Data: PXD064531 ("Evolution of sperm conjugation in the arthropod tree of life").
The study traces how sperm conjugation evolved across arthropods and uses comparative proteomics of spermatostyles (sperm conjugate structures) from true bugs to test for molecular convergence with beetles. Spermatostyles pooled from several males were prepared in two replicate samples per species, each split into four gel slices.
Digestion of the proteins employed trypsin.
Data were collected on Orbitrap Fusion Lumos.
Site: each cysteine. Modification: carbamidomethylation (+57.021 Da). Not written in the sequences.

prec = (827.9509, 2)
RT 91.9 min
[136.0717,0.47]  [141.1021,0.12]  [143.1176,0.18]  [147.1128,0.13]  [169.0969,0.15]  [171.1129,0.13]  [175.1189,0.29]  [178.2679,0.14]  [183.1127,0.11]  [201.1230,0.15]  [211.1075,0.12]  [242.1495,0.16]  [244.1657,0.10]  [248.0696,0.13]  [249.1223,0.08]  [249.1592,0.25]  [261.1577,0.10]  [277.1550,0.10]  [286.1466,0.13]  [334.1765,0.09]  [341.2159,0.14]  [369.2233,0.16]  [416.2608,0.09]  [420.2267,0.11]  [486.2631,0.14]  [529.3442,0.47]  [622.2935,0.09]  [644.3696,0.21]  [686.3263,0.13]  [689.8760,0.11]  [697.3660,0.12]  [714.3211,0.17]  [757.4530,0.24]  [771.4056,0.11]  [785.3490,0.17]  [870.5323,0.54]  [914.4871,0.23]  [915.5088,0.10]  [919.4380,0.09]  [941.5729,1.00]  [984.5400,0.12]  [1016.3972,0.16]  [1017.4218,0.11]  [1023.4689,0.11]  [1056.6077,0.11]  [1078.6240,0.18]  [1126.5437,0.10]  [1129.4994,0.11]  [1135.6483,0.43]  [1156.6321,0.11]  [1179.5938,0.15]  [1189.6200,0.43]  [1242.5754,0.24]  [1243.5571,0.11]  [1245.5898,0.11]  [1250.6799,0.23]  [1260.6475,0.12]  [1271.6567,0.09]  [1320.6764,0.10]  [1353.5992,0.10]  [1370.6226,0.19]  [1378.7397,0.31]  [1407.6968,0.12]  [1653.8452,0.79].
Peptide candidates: {"LYGADGHALIDLLQR": "99%"}
Modifications: none
Chemical formula: C74H119N21O22
Bonds covered: 13 of 14
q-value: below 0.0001
Precursor neutral mass: 1653.887 Da
Interpreted peaks: 941.5729 = y8, 870.5323 = y7, 529.3442 = y4, 1135.6483 = y10, 1378.7397 = y13, 175.1189 = y1, 249.1592 = a2, 757.4530 = y6, 1250.6799 = y11, 644.3696 = y5, 1078.6240 = y9, 785.3490 = b8, 714.3211 = b7, 242.1495 = LQ internal, 686.3263 = a7, 286.1466 = y2-17, 771.4056 = y14(2+), 689.8760 = y13(2+), 1126.5437 = b11, 277.1550 = b2, 416.2608 = y3, 334.1765 = b3